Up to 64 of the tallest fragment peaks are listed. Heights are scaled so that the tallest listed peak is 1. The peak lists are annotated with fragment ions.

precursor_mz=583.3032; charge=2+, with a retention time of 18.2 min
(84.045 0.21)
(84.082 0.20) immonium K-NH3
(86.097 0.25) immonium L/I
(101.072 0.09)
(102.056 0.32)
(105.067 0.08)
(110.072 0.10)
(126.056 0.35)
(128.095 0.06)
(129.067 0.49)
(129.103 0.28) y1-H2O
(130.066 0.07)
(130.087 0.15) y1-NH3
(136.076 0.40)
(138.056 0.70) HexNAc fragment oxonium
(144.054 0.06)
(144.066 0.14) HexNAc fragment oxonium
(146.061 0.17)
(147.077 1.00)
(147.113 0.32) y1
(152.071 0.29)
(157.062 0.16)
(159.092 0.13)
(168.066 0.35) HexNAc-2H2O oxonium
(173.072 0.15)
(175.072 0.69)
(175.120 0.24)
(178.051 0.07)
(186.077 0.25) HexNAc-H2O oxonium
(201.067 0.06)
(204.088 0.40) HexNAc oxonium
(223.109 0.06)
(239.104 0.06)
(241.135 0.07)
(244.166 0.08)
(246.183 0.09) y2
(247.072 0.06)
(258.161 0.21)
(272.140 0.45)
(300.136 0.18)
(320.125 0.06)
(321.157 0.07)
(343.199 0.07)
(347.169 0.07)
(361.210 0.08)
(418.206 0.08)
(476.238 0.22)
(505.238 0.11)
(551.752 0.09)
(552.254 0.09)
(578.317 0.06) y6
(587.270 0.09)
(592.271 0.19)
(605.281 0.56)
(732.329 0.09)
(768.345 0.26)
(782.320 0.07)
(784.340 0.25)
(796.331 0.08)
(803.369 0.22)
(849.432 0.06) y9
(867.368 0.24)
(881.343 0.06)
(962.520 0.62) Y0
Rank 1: IGDVSSSAVK + O-linked sugar of composition HexNAc1 (+203.079 Da) (site open) (very likely)
Observed mass: 1164.592 Da

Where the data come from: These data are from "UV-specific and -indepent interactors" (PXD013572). The sample originates from Homo sapiens. Chromatin-enriched fractions, benzonase-solubilised, GFP-Trap pull-down 1 h after UV-C (20 J/m2) or mock; on-bead trypsin digestion, C18 StageTip desalting; EASY-nLC 1000 C18 nanoLC, Q Exactive positive-mode top-7 DDA, label-free quantification in MaxQuant. Recorded for this sample: strain: U2OS Flp-In/T-REx; material: cells, chromatin-enriched fraction; treatment: UV-C irradiation; dose: 20 J/m2; time: 1 h after UV; medium: DMEM with 10% fetal bovine serum. Digestion of the proteins employed trypsin. Which instrument and fragmentation? Q Exactive and HCD.